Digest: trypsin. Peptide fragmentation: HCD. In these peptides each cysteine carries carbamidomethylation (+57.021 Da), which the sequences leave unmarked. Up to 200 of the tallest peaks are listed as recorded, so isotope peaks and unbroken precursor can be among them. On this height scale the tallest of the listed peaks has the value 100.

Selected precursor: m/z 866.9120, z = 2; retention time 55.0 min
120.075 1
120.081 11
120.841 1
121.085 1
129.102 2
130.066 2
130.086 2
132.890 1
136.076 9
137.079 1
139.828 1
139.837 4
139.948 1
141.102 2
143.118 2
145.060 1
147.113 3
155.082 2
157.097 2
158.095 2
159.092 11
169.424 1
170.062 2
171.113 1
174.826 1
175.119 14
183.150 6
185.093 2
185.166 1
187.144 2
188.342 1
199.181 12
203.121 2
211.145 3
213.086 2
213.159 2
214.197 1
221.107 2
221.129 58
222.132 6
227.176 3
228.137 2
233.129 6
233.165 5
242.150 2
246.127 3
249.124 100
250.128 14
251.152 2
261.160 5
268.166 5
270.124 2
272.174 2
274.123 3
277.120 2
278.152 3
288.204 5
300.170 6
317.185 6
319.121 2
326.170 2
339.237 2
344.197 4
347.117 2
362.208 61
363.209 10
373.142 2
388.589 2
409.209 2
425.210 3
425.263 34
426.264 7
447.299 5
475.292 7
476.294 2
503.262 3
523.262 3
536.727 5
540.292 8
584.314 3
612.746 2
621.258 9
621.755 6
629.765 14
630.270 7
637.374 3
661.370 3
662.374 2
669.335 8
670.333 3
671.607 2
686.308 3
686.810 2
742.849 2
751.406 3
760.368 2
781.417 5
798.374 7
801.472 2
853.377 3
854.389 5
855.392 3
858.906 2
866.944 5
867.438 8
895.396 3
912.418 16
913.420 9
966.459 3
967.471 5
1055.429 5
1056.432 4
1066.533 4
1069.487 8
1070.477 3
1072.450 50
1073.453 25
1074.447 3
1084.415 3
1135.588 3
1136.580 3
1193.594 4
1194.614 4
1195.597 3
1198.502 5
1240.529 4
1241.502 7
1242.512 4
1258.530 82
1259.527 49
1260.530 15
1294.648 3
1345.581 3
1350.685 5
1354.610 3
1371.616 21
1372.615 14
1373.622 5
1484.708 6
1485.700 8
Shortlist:
- TFLIWCNEEDHLR - secure, 99%
Modified residues: only the fixed ones | Mass error: +3.2 ppm | Backbone bonds with an ion: 11 of 12 | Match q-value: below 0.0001 | Observed mass: 1731.809 Da | Residues whose order the peaks leave open: T1-F2
Annotation:
- 175.119: y1
- 288.204: y2
- 425.263: y3
- 540.292: y4
- 669.335: y5
- 798.374: y6
- 912.418: y7
- 1072.450: y8
- 536.727: y8²⁺
- 1258.530: y9
- 629.765: y9²⁺
- 1371.616: y10
- 686.308: y10²⁺
- 1484.708: y11
- 742.849: y11²⁺
- 249.124: b2
- 362.208: b3
- 475.292: b4
- 661.370: b5
- 158.095: y1-NH3
- 523.262: y4-NH3
- 895.396: y7-NH3
- 1055.429: y8-NH3
- 1240.529: y9-H2O
- 1241.502: y9-NH3
- 621.258: y9-NH3²⁺
- 344.197: b3-H2O
- 221.129: a2
- 447.299: a4
- 199.181: int LI-CO
- 227.176: int LI
- 233.165: int FL-CO
- 251.152: int HL
- 261.160: int FL
- 272.174: int IW-CO
- 300.170: int IW
- 319.121: int WC-CO
- 347.117: int WC
- 120.081: imm F
- 159.092: imm W
- 121.085: imm F M+1
- 222.132: a2 M+1
- 250.128: b2 M+1
- 363.209: b3 M+1
- 426.264: y3 M+1
- 476.294: b4 M+1
- 621.755: y9-NH3²⁺ M+1
- 630.270: y9²⁺ M+1
- 662.374: b5 M+1
- 670.333: y5 M+1
- 686.810: y10²⁺ M+1
- 913.420: y7 M+1
- 1056.432: y8-NH3 M+1
- 1073.453: y8 M+1
- 1242.512: y9-NH3 M+1
- 1259.527: y9 M+1
- 1260.530: y9 M+2
- 1372.615: y10 M+1
- 1373.622: y10 M+2
- 1485.700: y11 M+1